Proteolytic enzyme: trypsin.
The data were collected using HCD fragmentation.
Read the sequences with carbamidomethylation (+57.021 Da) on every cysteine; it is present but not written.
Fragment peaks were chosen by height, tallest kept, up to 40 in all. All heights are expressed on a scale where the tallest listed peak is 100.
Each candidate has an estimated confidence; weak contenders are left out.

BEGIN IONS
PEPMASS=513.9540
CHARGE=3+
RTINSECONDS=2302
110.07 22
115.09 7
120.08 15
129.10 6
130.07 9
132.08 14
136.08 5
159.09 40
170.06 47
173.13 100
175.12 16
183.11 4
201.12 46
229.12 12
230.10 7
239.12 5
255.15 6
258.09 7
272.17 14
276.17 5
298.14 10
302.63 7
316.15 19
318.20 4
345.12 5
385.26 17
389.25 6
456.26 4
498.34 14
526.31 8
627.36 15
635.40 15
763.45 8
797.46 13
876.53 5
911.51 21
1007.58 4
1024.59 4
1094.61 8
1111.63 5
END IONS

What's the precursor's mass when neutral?
1538.840 Da, the result of (m/z minus 1.00728) times 3.

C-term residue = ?
It is arginine (R).

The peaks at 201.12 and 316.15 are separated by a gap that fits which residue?
For a gap of 115.03, the match is aspartate (D), with residue mass 115.03.

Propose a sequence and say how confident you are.
* SLDLSLNGLTHLTR 0.99

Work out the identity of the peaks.
- imm H, 110.07
- a2, 173.13
- y1, 175.12
- b2-H2O, 183.11
- b2, 201.12
- internal LD, 229.12
- internal TH, 239.12
- y4-NH3²⁺, 255.15
- y2, 276.17
- b3-H2O, 298.14
- b3, 316.15
- y3, 389.25
- y8²⁺, 456.26
- y4, 526.31
- y5, 627.36
- y7, 797.46
- y8, 911.51
- y9, 1024.59
- y10, 1111.63
Looks chimeric with: WPCSMLQHILPR (3+), giving y2 272.17, y3 385.26, y4 498.34, y5 635.40, y6 763.45, y8 1007.58, y9 1094.61